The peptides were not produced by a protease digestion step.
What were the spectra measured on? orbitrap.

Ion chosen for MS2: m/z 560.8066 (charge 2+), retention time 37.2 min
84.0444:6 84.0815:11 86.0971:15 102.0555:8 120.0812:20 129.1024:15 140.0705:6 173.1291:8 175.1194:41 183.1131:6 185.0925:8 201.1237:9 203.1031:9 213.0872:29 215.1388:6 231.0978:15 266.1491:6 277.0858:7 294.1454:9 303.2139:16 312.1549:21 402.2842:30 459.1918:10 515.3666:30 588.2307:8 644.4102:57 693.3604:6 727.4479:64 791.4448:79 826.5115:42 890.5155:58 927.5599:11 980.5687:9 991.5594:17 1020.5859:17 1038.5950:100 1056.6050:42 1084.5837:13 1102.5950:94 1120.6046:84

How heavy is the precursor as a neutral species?
1119.599 Da, obtained as 2 × (m/z − 1.00728).

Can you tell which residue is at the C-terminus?
It is arginine (R).

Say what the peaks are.
y1 (175.12) | y2 (303.21) | y3 (402.28) | y4 (515.37) | y5 (644.41) | y6 (791.44) | y7 (890.52) | y8 (991.56) | b2 (231.10) | y6-CH4SO (727.45) | y7-CH4SO (826.51) | y8-CH4SO (927.56) | b2-H2O (213.09) | b3-H2O (312.15) | b4-H2O (459.19) | b5-H2O (588.23) | a1 (102.06) | a2 (203.10) | parent (1120.60) | int. TV-CO (173.13) | int. TV-H2O (183.11) | int. TV (201.12) | int. M(ox)E (277.09) | imm E-H2O (84.04) | imm K-NH3 (84.08) | imm L/I (86.10)

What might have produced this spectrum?
1. ETVM(ox)EIVKR (0.99)

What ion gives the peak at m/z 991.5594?
That peak, m/z 991.5594, is y8: the last 8 residues (TVMEIVKR), charge 1+.

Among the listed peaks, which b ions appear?
b2.